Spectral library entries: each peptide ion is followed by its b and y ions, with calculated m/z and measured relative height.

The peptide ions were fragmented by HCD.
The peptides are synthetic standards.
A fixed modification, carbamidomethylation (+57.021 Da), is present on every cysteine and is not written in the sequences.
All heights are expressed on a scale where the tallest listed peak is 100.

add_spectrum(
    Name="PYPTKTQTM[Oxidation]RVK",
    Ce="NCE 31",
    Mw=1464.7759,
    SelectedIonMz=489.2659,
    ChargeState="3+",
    moz=[261.123, 504.287, 549.318, 554.811, 603.337, 650.365, 684.869, 778.424, 879.472],
    int=[14, 5, 1, 6, 100, 2, 12, 1, 4],
    assignment=["b2", "y8++", "y4", "y9++", "y10++", "y5", "y11++", "y6", "y7"]
)

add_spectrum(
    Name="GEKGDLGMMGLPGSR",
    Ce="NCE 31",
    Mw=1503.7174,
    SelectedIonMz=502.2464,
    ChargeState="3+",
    moz=[175.119, 208.616, 265.158, 315.166, 319.172, 416.225, 487.215, 488.715, 529.309, 586.331, 600.299, 657.320, 717.371, 788.361, 919.401, 976.423, 1089.507],
    int=[4, 26, 2, 2, 7, 100, 3, 1, 6, 50, 3, 15, 18, 25, 2, 18, 2],
    assignment=["y1", "y4++", "y5++", "b3", "y3", "y4", "b5", "b10++", "y5", "y6", "b6", "b7", "y7", "b8", "b9", "b10", "b11"]
)

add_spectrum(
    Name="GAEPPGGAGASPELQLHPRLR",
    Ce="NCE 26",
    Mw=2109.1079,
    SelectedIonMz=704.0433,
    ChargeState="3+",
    moz=[129.066, 673.389, 737.418, 772.936, 801.447, 829.958, 878.484, 927.011],
    int=[12, 6, 24, 12, 12, 18, 100, 59],
    assignment=["b2", "y11++", "y13++", "y14++", "y15++", "y16++", "y17++", "y18++"]
)

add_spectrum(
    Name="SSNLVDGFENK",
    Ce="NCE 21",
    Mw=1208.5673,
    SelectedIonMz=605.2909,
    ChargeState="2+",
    moz=[147.113, 175.071, 261.156, 289.114, 390.198, 402.198, 501.267, 518.259, 537.267, 561.775, 594.288, 616.294, 673.315, 709.315, 808.384, 820.384, 921.468, 949.426, 1035.510, 1063.469],
    int=[4, 11, 13, 31, 8, 58, 33, 25, 4, 4, 25, 8, 1, 96, 100, 3, 21, 3, 14, 2],
    assignment=["y1", "b2", "y2", "b3", "y3", "b4", "b5", "y9++", "y4", "y10++", "y5", "b6", "b7", "y6", "y7", "b8", "y8", "b9", "y9", "b10"]
)

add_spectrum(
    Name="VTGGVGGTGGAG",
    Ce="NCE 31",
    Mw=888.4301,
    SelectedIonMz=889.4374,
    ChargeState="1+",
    moz=[315.166, 414.235, 419.188, 476.210, 575.278, 689.321, 814.405],
    int=[81, 33, 42, 100, 44, 36, 32],
    assignment=["b4", "b5", "y6", "y7", "y8", "y10", "b11"]
)

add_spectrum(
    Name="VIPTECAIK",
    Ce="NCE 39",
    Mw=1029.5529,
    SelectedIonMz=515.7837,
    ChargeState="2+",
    moz=[147.113, 213.160, 260.197, 331.234, 409.707, 491.265, 620.307, 721.355, 818.408],
    int=[31, 27, 16, 20, 44, 41, 42, 100, 92],
    assignment=["y1", "b2", "y2", "y3", "y7++", "y4", "y5", "y6", "y7"]
)

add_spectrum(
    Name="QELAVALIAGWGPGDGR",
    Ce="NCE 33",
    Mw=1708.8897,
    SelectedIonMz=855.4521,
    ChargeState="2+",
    moz=[175.119, 232.140, 258.108, 347.167, 371.193, 442.230, 501.242, 541.298, 558.263, 612.335, 725.419, 744.342, 801.364, 838.503, 872.401, 985.485, 1098.569, 1169.606, 1268.675, 1339.712, 1452.796],
    int=[5, 70, 41, 2, 39, 30, 20, 8, 46, 16, 12, 19, 81, 3, 100, 69, 57, 98, 41, 28, 14],
    assignment=["y1", "y2", "b2", "y3", "b3", "b4", "y5", "b5", "y6", "b6", "b7", "y7", "y8", "b8", "y9", "y10", "y11", "y12", "y13", "y14", "y15"]
)

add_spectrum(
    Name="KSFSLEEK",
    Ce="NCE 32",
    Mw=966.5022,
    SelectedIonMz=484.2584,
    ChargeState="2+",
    moz=[147.113, 216.134, 276.155, 363.203, 405.198, 450.235, 518.282, 563.319, 605.314, 692.361, 752.383, 821.404, 839.415],
    int=[22, 6, 30, 2, 10, 2, 10, 3, 23, 10, 36, 15, 100],
    assignment=["y1", "b2", "y2", "b3", "y3", "b4", "y4", "b5", "y5", "b6", "y6", "b7", "y7"]
)

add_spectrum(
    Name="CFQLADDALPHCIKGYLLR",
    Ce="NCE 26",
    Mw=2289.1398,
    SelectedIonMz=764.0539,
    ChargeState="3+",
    moz=[175.119, 308.106, 436.165, 549.249, 580.324, 620.286, 621.372, 628.850, 685.392, 720.911, 778.424, 835.938, 871.456, 927.998, 992.028, 1065.562, 1256.693],
    int=[4, 31, 54, 19, 4, 8, 4, 54, 4, 19, 15, 50, 100, 77, 54, 4, 15],
    assignment=["y1", "b2", "b3", "b4", "y9++", "b5", "y5", "y10++", "y11++", "y12++", "y13++", "y14++", "y15++", "y16++", "y17++", "y18++", "y10"]
)

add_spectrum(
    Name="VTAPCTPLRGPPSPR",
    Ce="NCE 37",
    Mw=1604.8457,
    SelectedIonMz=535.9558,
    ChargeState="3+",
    moz=[175.119, 201.123, 272.172, 359.204, 488.788, 539.312, 553.309, 610.331, 619.327, 667.854, 703.372, 753.896],
    int=[7, 11, 4, 3, 15, 18, 5, 13, 43, 100, 65, 42],
    assignment=["y1", "b2", "y2", "y3", "y9++", "y10++", "y5", "y6", "y11++", "y12++", "y13++", "y14++"]
)